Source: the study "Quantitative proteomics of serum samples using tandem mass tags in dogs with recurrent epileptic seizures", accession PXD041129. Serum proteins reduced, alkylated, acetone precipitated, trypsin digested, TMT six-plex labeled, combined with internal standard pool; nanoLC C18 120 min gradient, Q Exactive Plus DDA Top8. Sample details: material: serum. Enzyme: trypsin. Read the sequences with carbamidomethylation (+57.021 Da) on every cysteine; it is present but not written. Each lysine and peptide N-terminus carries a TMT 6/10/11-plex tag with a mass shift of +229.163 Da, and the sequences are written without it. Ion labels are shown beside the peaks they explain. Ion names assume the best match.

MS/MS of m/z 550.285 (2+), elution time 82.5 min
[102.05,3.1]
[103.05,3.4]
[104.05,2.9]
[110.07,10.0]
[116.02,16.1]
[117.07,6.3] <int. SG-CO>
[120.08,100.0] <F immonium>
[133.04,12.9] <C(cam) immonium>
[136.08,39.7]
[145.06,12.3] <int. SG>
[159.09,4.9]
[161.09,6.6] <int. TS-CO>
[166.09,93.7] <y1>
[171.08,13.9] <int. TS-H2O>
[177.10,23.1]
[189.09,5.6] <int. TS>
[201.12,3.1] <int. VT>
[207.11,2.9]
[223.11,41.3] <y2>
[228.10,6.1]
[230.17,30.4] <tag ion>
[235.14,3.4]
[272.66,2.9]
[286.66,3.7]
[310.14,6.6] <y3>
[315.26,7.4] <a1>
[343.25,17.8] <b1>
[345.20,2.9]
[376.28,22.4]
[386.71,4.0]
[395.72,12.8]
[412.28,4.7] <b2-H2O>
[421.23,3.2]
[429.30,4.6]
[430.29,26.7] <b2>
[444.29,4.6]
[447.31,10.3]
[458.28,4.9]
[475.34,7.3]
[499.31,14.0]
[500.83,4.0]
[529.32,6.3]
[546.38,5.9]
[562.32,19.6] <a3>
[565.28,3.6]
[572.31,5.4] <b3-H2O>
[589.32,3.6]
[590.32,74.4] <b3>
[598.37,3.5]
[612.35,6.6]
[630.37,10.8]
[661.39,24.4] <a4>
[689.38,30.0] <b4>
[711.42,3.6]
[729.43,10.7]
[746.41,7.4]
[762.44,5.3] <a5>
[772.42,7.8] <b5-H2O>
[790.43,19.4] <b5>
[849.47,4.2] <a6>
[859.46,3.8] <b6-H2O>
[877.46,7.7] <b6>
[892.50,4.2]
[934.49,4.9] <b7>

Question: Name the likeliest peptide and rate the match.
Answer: {"LSCVTSGF": "99%"}

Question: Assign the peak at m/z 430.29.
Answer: m/z 430.29 represents b2, namely the first 2 residues (LS), charge 1+.